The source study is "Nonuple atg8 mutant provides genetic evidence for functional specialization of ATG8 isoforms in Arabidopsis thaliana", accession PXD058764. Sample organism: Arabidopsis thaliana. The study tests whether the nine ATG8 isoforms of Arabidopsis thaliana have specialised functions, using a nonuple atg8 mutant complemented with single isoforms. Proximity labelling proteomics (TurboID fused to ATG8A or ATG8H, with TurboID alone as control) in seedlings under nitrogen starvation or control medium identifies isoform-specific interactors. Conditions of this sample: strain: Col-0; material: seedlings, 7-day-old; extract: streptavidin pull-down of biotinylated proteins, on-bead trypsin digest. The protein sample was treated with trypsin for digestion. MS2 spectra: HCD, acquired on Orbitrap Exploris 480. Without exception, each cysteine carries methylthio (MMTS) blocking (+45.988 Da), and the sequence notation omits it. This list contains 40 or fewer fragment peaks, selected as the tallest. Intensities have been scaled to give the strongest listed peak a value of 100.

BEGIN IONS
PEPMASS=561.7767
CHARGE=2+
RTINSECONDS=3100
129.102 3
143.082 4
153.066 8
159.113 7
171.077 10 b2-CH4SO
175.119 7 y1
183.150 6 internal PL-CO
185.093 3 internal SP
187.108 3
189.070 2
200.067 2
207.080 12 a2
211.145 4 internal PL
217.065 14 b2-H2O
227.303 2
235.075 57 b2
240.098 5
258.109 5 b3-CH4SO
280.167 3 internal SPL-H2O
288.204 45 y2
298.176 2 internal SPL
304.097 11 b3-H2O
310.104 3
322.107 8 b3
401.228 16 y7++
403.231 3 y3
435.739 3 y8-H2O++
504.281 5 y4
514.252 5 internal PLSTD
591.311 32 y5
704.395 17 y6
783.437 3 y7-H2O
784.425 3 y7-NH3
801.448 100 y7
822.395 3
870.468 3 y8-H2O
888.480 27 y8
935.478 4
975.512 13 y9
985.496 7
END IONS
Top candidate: M[+15.9949]SSPLSTDLR
Estimated confidence: near certain
Elemental formula: C45H79N13O18S
Monoisotopic mass: 1121.5387 Da
Intensity explained: 89%
Bonds covered: 9 of 9
Source protein: Large ribosomal subunit protein uL24z (RPL26A, P51414)
Location: 30-39
Taxon: Arabidopsis thaliana
Precursor neutral mass: 1121.539 Da